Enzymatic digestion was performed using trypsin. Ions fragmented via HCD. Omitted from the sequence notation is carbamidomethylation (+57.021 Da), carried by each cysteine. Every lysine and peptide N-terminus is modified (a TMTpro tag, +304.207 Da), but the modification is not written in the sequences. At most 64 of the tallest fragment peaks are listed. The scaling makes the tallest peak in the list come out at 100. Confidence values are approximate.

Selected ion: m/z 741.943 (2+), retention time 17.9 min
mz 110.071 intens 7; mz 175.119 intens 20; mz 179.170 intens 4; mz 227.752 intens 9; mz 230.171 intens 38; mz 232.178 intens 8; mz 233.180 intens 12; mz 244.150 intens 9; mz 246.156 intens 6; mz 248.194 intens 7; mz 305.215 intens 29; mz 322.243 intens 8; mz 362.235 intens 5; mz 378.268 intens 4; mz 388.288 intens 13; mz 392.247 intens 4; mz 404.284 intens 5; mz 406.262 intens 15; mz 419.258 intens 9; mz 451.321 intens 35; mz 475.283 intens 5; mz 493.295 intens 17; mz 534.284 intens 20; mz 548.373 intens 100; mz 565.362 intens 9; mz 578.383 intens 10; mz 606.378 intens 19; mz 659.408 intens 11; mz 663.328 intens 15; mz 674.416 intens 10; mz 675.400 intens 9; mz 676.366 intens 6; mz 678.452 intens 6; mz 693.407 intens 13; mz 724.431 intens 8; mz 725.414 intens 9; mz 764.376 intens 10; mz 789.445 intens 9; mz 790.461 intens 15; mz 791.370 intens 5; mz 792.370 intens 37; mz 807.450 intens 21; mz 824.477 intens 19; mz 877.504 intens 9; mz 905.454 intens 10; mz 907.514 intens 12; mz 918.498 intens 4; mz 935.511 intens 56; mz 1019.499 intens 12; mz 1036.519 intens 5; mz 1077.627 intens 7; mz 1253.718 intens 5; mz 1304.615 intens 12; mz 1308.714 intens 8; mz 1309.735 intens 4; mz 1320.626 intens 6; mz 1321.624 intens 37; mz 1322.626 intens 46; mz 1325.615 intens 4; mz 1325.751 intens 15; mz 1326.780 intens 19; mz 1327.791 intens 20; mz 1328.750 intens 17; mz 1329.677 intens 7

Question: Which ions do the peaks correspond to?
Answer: 451.321 is y1 +K, 548.373 is y2 +P, 877.504 is y5 +SNQ, 1077.627 is y7 +SL, 406.262 is b1 +T, 493.295 is b2 +S, 606.378 is b3 +L, 693.407 is b4 +S, 807.450 is b5 +N, 935.511 is b6 +Q, 659.408 is y3-NH3, 475.283 is b2-H2O, 675.400 is b4-H2O, 789.445 is b5-H2O, 378.268 is a1, 578.383 is a3, 907.514 is a6, 305.215 is tag ion

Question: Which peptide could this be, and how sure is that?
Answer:
1. TSLSNQPK - high

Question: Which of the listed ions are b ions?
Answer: b1, b2, b3, b4, b5 and b6.

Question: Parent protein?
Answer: PMS1 protein homolog 1 (PMS1, P54277), residues 670 to 677.